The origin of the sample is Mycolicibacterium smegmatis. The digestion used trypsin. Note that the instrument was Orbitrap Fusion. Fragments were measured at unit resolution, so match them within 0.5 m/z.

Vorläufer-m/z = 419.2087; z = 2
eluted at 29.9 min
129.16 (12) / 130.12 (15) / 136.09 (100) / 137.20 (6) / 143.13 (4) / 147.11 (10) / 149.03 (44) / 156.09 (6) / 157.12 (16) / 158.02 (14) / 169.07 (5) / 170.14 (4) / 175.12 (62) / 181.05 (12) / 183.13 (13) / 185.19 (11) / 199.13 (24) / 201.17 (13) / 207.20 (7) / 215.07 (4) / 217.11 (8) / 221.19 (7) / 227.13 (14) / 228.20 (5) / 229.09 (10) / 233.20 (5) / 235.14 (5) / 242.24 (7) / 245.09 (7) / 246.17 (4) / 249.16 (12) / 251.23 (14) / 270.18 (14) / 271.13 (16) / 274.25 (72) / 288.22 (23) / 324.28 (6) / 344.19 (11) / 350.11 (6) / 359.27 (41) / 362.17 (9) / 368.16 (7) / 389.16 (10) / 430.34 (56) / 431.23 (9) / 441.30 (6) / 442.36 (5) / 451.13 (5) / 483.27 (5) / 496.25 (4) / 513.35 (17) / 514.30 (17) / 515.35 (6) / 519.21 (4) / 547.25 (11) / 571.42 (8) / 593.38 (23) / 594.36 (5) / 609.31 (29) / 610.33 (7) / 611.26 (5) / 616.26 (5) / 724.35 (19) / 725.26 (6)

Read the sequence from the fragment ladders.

Precursor: m/z 419.2087; charge: 2+; neutral mass: 836.403 Da.

Take water plus a proton (19.018) as the start and read the y series from the C-terminus:
y1 175.12: +156.10 = R
y2 288.22: +113.10 = L/I
y3 359.27: +71.05 = A
y4 430.34: +71.07 = A
y5 593.38: +163.04 = Y
MH+ minus the last y ion: 244.03 = a gap that may be D + E, or F + P, or L/I + M, or M(+15.99) + P (this step gives no order)

Together the steps give {244.03}YAALR, with each open stretch written as its mass. L = Leu or Ile.

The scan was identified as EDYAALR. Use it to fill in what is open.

ED weighs 244.070, for the gap of 244.03.
Whole peptide: calculated 836.403 Da, measured 836.403.

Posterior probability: 99%
Explained peaks:
136.09: immonium Y
157.12: y1-H2O
175.12: y1
217.11: a2
227.13: b2-H2O
245.09: b2
270.18: y2-H2O
288.22: y2
359.27: y3
430.34: y4
431.23: y4+i
593.38: y5
594.36: y5+i